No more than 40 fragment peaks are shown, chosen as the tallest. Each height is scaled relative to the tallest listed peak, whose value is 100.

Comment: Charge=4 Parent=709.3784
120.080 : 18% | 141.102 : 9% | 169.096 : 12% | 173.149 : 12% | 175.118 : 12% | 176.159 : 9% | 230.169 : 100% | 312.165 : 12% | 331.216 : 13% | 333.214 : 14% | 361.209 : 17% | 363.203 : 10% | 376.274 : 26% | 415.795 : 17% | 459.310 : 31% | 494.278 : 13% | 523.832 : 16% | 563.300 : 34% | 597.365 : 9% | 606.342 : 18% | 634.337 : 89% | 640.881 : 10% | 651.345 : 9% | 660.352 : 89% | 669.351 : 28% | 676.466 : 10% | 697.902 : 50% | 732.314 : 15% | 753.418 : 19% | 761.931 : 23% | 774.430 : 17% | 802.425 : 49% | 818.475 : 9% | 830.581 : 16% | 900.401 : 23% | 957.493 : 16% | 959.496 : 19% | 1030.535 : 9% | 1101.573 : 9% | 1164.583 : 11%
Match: (tmt)-TYS(ph)APAIN(deam)AIQGGSFESPK(tmt)K(tmt)
Match confidence: very likely, 90%
Alternatives: none
Calculated mass: 2833.4872 Da; Share of listed intensity explained: 67%; Backbone bonds with an ion: 13 of 19; Protein match: Oxysterol-binding protein-related protein 3 (OSBPL3, Q9H4L5); Residues: 249-268; Protein's organism: Homo sapiens; Measured neutral mass: 2833.484 Da
Peak identities:
- immonium F, 120.080
- int(AP-CO), 141.102
- int(AP), 169.096
- tag ion, 230.169
- b1, 331.216
- y1, 376.274
- y3++, 415.795
- y4++, 459.310
- b2, 494.278
- y5++, 523.832
- b3-H3PO4, 563.300
- y6++, 597.365
- b4-H3PO4, 634.337
- y7++, 640.881
- y9++, 697.902
- b4, 732.314
- y10-NH3++, 753.418
- y10++, 761.931
- b6-H3PO4, 802.425
- y11++, 818.475
- y3, 830.581
- b6, 900.401
- b8-H3PO4, 1030.535
- b9-H3PO4, 1101.573

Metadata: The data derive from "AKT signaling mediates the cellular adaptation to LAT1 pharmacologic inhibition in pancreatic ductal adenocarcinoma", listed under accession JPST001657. The origin of the sample is Homo sapiens. The protease here was trypsin. Acquisition instrument: Q Exactive.